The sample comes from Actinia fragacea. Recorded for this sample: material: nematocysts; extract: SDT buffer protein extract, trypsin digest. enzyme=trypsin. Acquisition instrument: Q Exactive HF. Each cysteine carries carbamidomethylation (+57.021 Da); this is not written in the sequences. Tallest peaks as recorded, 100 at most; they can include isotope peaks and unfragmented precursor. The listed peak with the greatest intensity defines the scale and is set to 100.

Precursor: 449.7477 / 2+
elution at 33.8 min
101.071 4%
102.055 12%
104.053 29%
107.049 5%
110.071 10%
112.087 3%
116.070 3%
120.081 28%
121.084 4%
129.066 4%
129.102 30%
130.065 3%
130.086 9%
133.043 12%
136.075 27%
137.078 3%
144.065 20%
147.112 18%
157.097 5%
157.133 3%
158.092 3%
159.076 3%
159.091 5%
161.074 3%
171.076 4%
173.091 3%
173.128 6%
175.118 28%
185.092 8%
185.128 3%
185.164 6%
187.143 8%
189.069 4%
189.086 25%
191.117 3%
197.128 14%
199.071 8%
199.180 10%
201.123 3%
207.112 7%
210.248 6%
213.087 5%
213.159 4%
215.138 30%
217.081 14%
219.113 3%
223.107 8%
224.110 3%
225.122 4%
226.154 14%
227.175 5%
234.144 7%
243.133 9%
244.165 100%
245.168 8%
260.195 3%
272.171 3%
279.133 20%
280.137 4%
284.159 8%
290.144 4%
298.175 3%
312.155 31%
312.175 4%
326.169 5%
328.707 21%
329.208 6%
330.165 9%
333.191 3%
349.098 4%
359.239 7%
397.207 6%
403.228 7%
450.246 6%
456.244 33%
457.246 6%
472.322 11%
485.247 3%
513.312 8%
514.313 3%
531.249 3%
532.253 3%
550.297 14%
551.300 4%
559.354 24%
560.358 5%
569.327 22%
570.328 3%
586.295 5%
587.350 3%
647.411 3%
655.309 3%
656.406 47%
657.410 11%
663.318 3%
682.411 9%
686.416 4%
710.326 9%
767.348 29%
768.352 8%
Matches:
- DTIIPDPK (99%)
Mass error: +0.1 ppm
Protein: thioredoxin-dependent peroxiredoxin (LOC116302337, A0A6P8IL11)
Neutral mass: 897.481 Da
Fragment annotation: y1-H2O (129.102); y1-NH3 (130.086); y1 (147.112); a2 (189.086); b2-H2O (199.071); b2 (217.081); y2-H2O (226.154); y2 (244.165); y2 13C (245.168); b3-H2O (312.155); int. IPD (326.169); b3 (330.165); y4 (456.244); y4 13C (457.246); y5 (569.327); y5 13C (570.328); y6 (682.411)
Apparently also in the isolation window: MGCFLDR (2+), giving y1 (175.118); b2 (189.069); y2 (290.144); b3 (349.098); y3 (403.228); y4 (550.297); y5 (710.326); y6 (767.348)